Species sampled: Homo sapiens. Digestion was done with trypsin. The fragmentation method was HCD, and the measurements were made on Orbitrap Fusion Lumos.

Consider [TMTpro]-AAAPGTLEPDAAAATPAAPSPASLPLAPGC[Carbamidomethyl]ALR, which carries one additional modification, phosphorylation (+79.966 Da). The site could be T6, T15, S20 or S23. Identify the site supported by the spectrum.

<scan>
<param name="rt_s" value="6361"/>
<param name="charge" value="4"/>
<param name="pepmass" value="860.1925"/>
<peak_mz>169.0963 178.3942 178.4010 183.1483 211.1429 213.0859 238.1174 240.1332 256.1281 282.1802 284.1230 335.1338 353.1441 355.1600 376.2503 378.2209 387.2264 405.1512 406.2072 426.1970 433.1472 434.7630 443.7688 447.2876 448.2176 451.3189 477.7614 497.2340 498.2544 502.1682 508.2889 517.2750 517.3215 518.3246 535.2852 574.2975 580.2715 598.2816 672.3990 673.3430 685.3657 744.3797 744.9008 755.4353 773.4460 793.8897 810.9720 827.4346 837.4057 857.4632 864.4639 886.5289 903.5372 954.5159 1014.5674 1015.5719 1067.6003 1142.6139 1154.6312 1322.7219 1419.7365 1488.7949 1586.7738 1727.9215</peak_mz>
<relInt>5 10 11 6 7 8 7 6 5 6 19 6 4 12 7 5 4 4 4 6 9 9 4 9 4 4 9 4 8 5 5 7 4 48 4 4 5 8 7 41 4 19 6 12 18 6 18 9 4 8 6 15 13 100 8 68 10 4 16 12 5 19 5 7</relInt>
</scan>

With the modification on S20 there is a fit to y11 at 1154.6312 and y13 at 1322.7219; with it on S23 there is not. Evidence: y15++ at 793.8897 and y15 at 1586.7738. Fits S20. Does not fit T15. Looking at b6 at 773.4460, b7 at 886.5289 and b8 at 1015.5719, the match is with S20, not with T6. It is on S20, making the peptide [TMTpro]-AAAPGTLEPDAAAATPAAPS[Phospho]PASLPLAPGC[Carbamidomethyl]ALR.

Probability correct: 0.99
Fragment matches: y9 at 954.52, b8 at 1015.57, b3 at 518.32, y6 at 673.34, y7 at 744.38, y15-H3PO4 at 1488.79, int. PDA at 284.12, b6 at 773.45, y11 at 1154.63, b7 at 886.53, int. PDAA at 355.16, y13 at 1322.72, b6-H2O at 755.44, y10 at 1067.60, y9++ at 477.76, int. APS[Phospho]P at 433.15, b2 at 447.29, y8 at 857.46, int. PD at 213.09, int. PGTLE at 498.25, int. PGT-H2O at 238.12, y18-H3PO4 at 1727.92, b5 at 672.40, int. LP at 211.14, b1 at 376.25, y18-H3PO4++ at 864.46, y15-H3PO4++ at 744.90, y15++ at 793.89, int. PDAAA at 426.20, int. AAP at 240.13, int. PLA at 282.18, int. LP-CO at 183.15, int. AP at 169.10, y15 at 1586.77, int. PGT at 256.13, int. PDAAAA at 497.23